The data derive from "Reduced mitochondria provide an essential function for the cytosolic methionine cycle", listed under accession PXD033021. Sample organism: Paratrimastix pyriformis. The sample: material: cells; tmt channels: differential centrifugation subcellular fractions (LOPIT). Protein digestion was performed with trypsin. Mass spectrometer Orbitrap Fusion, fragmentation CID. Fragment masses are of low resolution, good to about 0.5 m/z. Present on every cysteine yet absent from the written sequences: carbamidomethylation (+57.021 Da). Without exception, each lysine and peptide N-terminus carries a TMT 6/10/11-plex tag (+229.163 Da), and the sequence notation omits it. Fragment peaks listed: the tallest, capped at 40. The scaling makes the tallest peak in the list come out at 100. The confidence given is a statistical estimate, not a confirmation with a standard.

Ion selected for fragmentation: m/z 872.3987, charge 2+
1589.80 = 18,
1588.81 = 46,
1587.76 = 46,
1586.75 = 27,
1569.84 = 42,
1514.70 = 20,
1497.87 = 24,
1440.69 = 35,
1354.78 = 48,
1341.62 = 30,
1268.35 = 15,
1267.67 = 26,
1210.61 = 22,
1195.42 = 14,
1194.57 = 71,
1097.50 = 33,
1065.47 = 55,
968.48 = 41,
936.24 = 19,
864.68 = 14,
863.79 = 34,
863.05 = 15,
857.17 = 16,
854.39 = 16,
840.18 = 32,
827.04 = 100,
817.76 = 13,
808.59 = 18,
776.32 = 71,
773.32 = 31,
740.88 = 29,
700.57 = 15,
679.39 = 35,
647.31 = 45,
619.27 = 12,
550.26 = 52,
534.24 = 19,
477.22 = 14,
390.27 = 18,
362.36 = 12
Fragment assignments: 550.26: y4, 679.39: y5, 808.59: y6, 968.48: y7, 1097.50: y8, 1210.61: y9, 1267.67: y10, 1354.78: y11, 390.27: b1, 477.22: b2, 534.24: b3, 647.31: b4, 776.32: b5, 1065.47: b7, 1194.57: b8, 1341.62: b9, 1440.69: b10, 1569.84: b11, 362.36: a1, 619.27: a4, 863.79: parent-H2O 2+, 1195.42: b8 iso1
Suggested sequence: CSGIECEEFVER (0.99)
Modifications: only the fixed ones; Precursor mass error: +1.3 ppm; Bonds covered: 11 of 11; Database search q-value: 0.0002